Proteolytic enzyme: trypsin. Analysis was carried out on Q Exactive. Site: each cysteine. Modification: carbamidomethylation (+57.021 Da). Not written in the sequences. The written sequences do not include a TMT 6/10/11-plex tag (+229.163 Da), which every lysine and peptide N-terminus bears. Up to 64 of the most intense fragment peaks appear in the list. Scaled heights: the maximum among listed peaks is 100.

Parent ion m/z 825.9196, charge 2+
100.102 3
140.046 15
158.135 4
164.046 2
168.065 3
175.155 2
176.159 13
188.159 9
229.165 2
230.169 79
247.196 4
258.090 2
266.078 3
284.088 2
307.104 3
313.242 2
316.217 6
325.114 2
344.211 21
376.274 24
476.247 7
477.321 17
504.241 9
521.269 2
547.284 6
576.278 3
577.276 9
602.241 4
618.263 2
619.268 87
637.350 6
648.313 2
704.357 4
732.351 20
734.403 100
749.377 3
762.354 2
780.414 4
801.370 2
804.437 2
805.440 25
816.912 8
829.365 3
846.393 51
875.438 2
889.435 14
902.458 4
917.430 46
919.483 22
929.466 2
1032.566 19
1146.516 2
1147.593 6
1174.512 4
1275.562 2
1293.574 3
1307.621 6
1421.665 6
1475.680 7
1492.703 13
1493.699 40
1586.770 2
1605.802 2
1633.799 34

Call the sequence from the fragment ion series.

The precursor has m/z 825.9196 and charge 2+, which gives a neutral mass of 1649.825 Da.

The y ladder begins at 19.018 (water plus a proton) and is read from the C-terminus:
y1 376.274: +357.256 = K(+229.16)
y2 477.321: +101.047 = T
y3 637.350: +160.029 = C(+57.02)
y4 734.403: +97.053 = P
y5 805.440: +71.037 = A
y6 919.483: +114.043 = N
y7 1032.566: +113.083 = L/I
y8 1147.593: +115.027 = D
y9 1307.621: +160.028 = C(+57.02)
From the last y ion to the whole peptide (MH+): 343.21 = N with the terminal +229.16

From a start of one proton (1.007), the b ions read from the N-terminal end:
b1 344.211: +343.204 = N with the terminal +229.16
b2 504.241: +160.030 = C(+57.02)
b3 619.268: +115.027 = D
b4 732.351: +113.083 = L/I
b5 846.393: +114.042 = N
b6 917.430: +71.037 = A
b8 1174.512: +257.082 = possibly C(+57.02) + P, or E + Q (order not shown)
b9 1275.562: +101.050 = T
Delta mass, final b ion to full peptide (MH+ minus water): 357.26 = K(+229.16)

The matched sequence, NCDINAPCTK, has a theoretical mass of 1649.827 Da. Caveat: nothing in these steps tells L from I.

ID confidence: very strong
Annotation: 734.403 y4, 619.268 b3, 230.169 cleaved tag, 846.393 b5, 917.430 b6, 805.440 y5, 376.274 y1, 919.483 y6, 344.211 b1, 732.351 b4, 1032.566 y7, 477.321 y2, 889.435 a6, 504.241 b2, 816.912 precursor-H2O++, 476.247 a2, 637.350 y3, 316.217 a1, 1307.621 y9, 1147.593 y8, 902.458 y6-NH3, 1174.512 b8, 602.241 b3-NH3, 704.357 a4, 829.365 b5-NH3, 1275.562 b9, 258.090 PC internal, 1146.516 a8